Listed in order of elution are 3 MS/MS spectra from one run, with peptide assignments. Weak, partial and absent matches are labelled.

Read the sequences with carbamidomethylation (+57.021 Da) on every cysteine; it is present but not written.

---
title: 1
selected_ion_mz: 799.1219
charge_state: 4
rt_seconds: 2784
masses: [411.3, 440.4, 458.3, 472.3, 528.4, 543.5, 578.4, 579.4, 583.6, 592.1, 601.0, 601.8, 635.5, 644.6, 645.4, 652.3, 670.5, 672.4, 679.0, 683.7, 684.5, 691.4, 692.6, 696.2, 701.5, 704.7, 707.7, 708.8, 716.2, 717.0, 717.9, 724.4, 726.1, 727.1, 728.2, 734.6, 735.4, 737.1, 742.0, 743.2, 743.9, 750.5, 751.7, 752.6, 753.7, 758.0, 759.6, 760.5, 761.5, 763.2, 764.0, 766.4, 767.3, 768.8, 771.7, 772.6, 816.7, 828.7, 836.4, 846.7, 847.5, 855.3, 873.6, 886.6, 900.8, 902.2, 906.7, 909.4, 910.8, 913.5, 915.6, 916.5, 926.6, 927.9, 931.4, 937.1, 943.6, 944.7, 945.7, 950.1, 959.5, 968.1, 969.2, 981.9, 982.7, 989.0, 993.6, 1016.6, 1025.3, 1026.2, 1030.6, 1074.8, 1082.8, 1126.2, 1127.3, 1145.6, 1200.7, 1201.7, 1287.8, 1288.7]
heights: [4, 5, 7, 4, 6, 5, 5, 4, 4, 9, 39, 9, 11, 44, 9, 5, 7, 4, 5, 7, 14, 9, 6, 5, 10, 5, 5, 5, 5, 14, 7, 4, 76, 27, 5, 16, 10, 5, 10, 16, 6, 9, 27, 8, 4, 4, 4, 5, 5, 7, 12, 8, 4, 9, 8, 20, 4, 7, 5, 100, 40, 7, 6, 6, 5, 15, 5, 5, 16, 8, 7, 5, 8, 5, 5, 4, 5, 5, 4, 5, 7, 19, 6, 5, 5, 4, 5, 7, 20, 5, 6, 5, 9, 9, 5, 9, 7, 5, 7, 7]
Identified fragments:
y5	578.4
y11++	601.0
y12++	644.6
y6	691.4
b6	701.5
y13++	726.1
y15++	846.7
y16++	910.8
y17++	968.1
y18++	1025.3
y19++	1082.8
y20++	1126.2
b10	1145.6
y11	1200.7
y11 M+1	1201.7
y12	1287.8
y12 M+1	1288.7
Top candidate: SKLENENQSDNN[+0.9840]QIQYSPSTHSLTTNSR
Confidence in the match: 0.45
Alternative assignments: SKLENENQSDNNQ[+0.9840]IQYSPSTHSLTTNSR (prob. 0.20); SKLENENQSDNNQIQ[+0.9840]YSPSTHSLTTNSR (prob. 0.15); SKLENENQSDN[+0.9840]NQIQYSPSTHSLTTNSR (prob. 0.05)
The peaks do not settle the modification site.
Measured neutral mass: 3192.458 Da

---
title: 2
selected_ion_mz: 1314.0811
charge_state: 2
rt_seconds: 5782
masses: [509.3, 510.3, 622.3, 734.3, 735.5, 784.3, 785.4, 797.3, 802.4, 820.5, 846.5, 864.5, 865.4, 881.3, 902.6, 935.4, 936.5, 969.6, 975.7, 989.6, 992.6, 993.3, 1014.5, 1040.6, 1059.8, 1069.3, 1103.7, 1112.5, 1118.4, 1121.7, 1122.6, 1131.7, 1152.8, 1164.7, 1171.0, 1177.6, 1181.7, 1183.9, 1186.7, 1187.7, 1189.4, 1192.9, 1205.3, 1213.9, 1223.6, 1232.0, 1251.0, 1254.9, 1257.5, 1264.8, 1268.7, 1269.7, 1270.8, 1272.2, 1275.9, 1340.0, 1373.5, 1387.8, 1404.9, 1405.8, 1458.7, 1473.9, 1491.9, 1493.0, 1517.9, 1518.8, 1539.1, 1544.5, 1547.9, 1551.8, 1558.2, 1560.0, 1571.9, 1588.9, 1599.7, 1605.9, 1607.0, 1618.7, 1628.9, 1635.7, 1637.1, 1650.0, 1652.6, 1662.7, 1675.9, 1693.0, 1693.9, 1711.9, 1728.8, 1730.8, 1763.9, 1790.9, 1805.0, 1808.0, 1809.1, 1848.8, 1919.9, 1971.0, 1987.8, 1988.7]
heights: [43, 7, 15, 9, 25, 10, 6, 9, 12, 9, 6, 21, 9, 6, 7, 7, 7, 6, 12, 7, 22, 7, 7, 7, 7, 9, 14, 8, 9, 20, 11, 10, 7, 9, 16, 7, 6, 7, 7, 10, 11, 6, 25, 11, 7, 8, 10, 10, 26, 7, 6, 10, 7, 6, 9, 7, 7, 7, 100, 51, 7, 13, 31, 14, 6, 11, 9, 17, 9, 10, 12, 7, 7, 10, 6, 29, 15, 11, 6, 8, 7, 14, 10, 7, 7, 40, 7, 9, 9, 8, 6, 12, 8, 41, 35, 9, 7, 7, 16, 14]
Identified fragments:
y4	509.3
y4 M+1	510.3
y5	622.3
y6	735.5
b9-H2O	802.4
b9	820.5
y7-H2O	846.5
y7	864.5
y7 M+1	865.4
b10	935.4
y8	992.6
y18++	1040.6
y19++	1069.3
y9-H2O or y20-H2O++	1103.7
b12-H2O	1118.4
y9	1121.7
y9 M+1	1122.6
y22++	1213.9
b13	1223.6
y23++	1257.5
y11-NH3	1387.8
y11	1404.9
y11 M+1	1405.8
y12-H2O	1473.9
y12	1491.9
y12 M+1	1493.0
y13-NH3	1588.9
y13	1605.9
y13 M+1	1607.0
b16-NH3	1618.7
b16	1635.7
y14-NH3	1675.9
y14	1693.0
y14 M+1	1693.9
b17	1763.9
y15-NH3	1790.9
y15	1808.0
y15 M+1	1809.1
b19-H2O	1987.8
b19-H2O M+1	1988.7
Top candidate: NSSN[+0.9840]SGGSQN[+0.9840]SNSPWEQEIISQFK
Confidence in the match: 0.40
Alternative assignments: N[+0.9840]SSNSGGSQN[+0.9840]SNSPWEQEIISQFK (prob. 0.25); NSSN[+0.9840]SGGSQNSN[+0.9840]SPWEQEIISQFK (prob. 0.10); N[+0.9840]SSNSGGSQNSN[+0.9840]SPWEQEIISQFK (prob. 0.10)
The peaks do not settle the modification site.
Measured neutral mass: 2626.148 Da

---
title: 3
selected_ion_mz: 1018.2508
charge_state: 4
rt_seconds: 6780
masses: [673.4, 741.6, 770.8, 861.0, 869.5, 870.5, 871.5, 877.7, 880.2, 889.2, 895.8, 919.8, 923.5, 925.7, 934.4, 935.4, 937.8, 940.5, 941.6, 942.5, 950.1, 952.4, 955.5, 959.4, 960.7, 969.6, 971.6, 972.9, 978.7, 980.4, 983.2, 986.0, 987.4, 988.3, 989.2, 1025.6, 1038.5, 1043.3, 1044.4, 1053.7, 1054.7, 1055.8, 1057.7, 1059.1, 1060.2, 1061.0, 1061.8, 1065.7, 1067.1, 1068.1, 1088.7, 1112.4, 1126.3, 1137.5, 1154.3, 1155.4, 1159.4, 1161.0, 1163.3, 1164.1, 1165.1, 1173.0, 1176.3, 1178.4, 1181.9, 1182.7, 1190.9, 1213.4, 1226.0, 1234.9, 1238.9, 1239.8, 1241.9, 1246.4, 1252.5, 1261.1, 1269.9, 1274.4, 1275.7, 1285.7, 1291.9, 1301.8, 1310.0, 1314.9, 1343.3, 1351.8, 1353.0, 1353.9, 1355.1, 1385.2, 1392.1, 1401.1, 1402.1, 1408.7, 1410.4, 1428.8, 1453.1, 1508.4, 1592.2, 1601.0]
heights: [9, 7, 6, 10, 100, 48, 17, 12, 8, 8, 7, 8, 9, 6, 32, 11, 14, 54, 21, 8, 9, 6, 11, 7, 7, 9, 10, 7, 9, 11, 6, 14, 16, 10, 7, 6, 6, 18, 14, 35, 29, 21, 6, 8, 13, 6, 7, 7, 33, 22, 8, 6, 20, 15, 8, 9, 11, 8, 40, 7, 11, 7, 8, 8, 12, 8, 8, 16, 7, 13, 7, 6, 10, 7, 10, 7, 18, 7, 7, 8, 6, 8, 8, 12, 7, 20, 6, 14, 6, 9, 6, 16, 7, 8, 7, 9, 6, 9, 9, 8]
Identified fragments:
b6-H2O	673.4
y8	869.5
y8 M+1	870.5
y18++ or y9-NH3	923.5
y9	940.5
y9 M+1	941.6
y10	1053.7
y10 M+1	1054.7
b18-H2O++	1060.2
y15 or b29++	1601.0
Top candidate: TIVYN[+0.9840]VNCDTITEDDRILSSASCTTNALAPLVNALDK at M+1
Confidence in the match: 0.20
Alternative assignments: TIVYNVNCDTITEDDRILSSASCTTNALAPLVNALDK at M+2 (prob. 0.20); TIVYNVNCDTITEDDRILSSASCTTN[+0.9840]ALAPLVNALDK at M+1 (prob. 0.20); TIVYNVN[+0.9840]CDTITEDDRILSSASCTTNALAPLVNALDK at M+1 (prob. 0.15)
A deamidated peptide is hard to tell from a heavier isotope of the unmodified one.
Measured neutral mass: 4068.974 Da (M+1 peak)

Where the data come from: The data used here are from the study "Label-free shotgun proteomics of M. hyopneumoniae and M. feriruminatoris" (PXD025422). Species in the dataset: Mesomycoplasma hyopneumoniae 232 and Mycoplasma feriruminatoris. Washed cell pellets lysed in urea or SDS (FASP) buffer, reduced, alkylated, digested with Lys-C then trypsin, C18 desalted; nanoLC C18 120 min gradient on LTQ-Orbitrap Velos Pro, positive DDA top-20 CID. Sample conditions: strain: 232; material: cells; medium: Hayflick medium without glucose with 0.5% sodium pyruvate; time: 48 h growth. The proteins had been digested by trypsin. Spectra were acquired by CID fragmentation; the instrument was LTQ Orbitrap Velos. Fragment tolerance: 0.5 m/z.